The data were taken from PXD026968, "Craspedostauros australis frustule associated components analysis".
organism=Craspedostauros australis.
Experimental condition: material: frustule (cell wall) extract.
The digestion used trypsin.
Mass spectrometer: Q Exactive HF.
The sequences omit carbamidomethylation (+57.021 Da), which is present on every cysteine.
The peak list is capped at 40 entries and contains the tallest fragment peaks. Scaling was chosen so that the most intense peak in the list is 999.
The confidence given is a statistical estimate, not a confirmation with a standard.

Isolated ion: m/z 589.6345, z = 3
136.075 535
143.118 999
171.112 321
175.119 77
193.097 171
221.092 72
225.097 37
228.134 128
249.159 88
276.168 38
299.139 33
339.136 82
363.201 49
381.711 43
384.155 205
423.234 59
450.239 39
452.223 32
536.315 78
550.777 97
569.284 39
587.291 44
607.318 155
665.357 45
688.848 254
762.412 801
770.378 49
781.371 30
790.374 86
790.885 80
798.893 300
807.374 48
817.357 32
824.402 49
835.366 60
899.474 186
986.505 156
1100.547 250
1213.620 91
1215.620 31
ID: AVGYYLNSHPELFTR, probability 99%
Mass error: +1.6 ppm
Explained intensity: 89%
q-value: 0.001
Protein's organism: Craspedostauros australis
Precursor neutral mass: 1765.882 Da
Assigned peaks: a2 at 143.118, y6 at 762.412, Imm-Y at 136.075, b2 at 171.112, y13(2+) at 798.893, y11(2+) at 688.848, y9 at 1100.547, internal GYY at 384.155, y7 at 899.474, internal GY-CO at 193.097, y8 at 986.505, y10(2+) at 607.318, b3 at 228.134, y9(2+) at 550.777, y10 at 1213.620, y13-NH3(2+) at 790.374, y4 at 536.315, y1 at 175.119, internal GY at 221.092, y3 at 423.234, y12(2+) at 770.378, y5 at 665.357, y6(2+) at 381.711, y7(2+) at 450.239, y2 at 276.168, internal SH at 225.097, internal LNSH at 452.223